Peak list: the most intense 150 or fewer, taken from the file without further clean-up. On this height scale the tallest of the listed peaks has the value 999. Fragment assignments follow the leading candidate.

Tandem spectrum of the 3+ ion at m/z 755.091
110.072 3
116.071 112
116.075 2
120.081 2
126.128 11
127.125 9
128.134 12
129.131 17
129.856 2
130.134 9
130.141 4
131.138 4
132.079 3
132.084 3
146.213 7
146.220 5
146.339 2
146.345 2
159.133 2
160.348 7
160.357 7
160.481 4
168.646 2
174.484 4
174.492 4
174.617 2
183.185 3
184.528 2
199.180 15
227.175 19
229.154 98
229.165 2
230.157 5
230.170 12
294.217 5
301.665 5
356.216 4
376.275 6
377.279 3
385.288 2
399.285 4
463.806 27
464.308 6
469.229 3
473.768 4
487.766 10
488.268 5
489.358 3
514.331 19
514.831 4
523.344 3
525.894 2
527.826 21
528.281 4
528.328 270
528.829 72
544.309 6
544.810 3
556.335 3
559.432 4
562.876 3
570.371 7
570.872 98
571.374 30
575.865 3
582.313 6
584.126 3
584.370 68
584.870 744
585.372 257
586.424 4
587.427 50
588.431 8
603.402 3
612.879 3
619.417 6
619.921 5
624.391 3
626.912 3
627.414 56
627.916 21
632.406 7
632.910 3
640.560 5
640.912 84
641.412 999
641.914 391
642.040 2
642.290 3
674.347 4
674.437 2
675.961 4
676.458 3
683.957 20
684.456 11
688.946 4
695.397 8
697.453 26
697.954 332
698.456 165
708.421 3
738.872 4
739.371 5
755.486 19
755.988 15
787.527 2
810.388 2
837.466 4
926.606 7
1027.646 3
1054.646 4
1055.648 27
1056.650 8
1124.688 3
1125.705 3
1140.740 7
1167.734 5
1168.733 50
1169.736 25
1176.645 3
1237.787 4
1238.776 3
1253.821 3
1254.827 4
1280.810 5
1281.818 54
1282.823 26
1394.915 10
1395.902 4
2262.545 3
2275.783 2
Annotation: imm(H) at 110.072, tag reporter at 126.128, tag reporter at 127.125, tag reporter at 128.134, tag reporter at 129.131, tag reporter at 130.134, tag reporter at 130.141, tag reporter at 131.138, intact tag at 230.170, y1 at 376.275, y1 isotope at 377.279, b6^2 at 487.766, b6^2 isotope at 488.268, y2 at 489.358, b7^2 at 544.309, b7^2 isotope at 544.810, y3 at 603.402, b9^2 at 674.347, y4 at 674.437, b4 at 708.421, b10^2 at 738.872, b10^2 isotope at 739.371, y5 at 787.527, b5 at 837.466, y8 at 1176.645
Leading candidate: [+229.1629]-LHIDEHLMEELANIK[+229.1629] [0.60]
Precursor neutral mass: 2262.251 Da
Probably co-isolated: [+229.1629]-K[+229.1629]PLEEIILP [z=2] - y1 at 116.071, y2 at 229.154, b4 at 926.606, b5 at 1055.648, b6 at 1168.733, b7 at 1281.818

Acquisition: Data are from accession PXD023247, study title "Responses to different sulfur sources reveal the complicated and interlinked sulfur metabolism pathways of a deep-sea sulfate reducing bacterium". Organism: Oceanidesulfovibrio marinus. Conditions of this sample: run type: fraction series; strain: CS1; material: cells. Proteins were cut into peptides with trypsin. Data were collected with HCD fragmentation on Q Exactive Plus.